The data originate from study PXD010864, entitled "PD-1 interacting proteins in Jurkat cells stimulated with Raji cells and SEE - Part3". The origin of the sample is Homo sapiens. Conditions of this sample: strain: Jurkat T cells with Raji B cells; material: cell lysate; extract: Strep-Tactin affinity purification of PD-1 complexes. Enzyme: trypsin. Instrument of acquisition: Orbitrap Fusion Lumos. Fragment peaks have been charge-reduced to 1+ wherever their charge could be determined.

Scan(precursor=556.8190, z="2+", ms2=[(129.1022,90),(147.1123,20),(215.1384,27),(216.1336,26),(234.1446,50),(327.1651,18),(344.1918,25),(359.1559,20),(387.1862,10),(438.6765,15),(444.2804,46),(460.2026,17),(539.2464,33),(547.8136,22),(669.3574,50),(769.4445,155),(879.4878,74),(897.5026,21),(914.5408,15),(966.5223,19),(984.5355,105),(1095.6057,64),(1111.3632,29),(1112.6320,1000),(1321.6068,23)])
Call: KSQPDLPISK 99%
Molecular formula: C49H85N13O16
Error: -0.2 ppm
Explained intensity: 89%
Bonds covered: 6 of 9
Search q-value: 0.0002
Protein match: Lymphocyte-specific protein 1 (LSP1, P33241)
Residues: 217-226
Species: Homo sapiens
Annotated peaks: 1112.6320 prec, 769.4445 y7, 984.5355 y9, 129.1022 y1-H2O, 879.4878 b8, 669.3574 b6, 234.1446 y2, 444.2804 y4, 539.2464 b5-NH3, 216.1336 b2, 344.1918 b3, 547.8136 prec-H2O++, 897.5026 y8, 147.1123 y1, 966.5223 b9, 327.1651 b3-NH3